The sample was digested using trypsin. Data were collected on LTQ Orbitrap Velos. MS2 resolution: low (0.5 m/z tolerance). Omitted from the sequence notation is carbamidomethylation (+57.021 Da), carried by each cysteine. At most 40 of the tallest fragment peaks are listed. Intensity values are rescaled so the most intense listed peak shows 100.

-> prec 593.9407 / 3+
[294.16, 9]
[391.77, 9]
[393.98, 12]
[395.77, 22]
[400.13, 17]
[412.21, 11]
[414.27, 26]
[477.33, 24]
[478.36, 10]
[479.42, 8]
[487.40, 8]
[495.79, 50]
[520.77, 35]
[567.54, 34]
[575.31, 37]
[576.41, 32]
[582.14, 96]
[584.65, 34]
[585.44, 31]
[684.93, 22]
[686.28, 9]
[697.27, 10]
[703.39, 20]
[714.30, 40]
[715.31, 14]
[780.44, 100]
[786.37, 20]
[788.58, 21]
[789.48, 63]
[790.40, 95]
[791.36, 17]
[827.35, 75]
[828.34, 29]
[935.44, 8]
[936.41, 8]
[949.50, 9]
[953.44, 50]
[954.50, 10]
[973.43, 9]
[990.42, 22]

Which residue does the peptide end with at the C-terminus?
Lysine, written K.

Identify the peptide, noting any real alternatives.
AMGPENNLYSQYEQK[Label:13C(6)15N(2)] [99%]

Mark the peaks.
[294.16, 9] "unknown"
[391.77, 9] "unknown"
[393.98, 12] "unknown"
[395.77, 22] "y6++"
[400.13, 17] "unknown"
[412.21, 11] "y3"
[414.27, 26] "b8++"
[477.33, 24] "y7++"
[478.36, 10] "unknown"
[479.42, 8] "unknown"
[487.40, 8] "unknown"
[495.79, 50] "b9++"
[520.77, 35] "unknown"
[567.54, 34] "unknown"
[575.31, 37] "y4"
[576.41, 32] "unknown"
[582.14, 96] "unknown"
[584.65, 34] "unknown"
[585.44, 31] "unknown"
[684.93, 22] "b12++"
[686.28, 9] "y5-NH3 or a7"
[697.27, 10] "b7-NH3"
[703.39, 20] "y5"
[714.30, 40] "b7"
[715.31, 14] "b7 iso1"
[780.44, 100] "unknown"
[786.37, 20] "unknown"
[788.58, 21] "unknown"
[789.48, 63] "y13++"
[790.40, 95] "y6"
[791.36, 17] "y6 iso1"
[827.35, 75] "b8"
[828.34, 29] "b8 iso1"
[935.44, 8] "y7-H2O"
[936.41, 8] "unknown"
[949.50, 9] "unknown"
[953.44, 50] "y7"
[954.50, 10] "y7 iso1"
[973.43, 9] "b9-NH3"
[990.42, 22] "b9"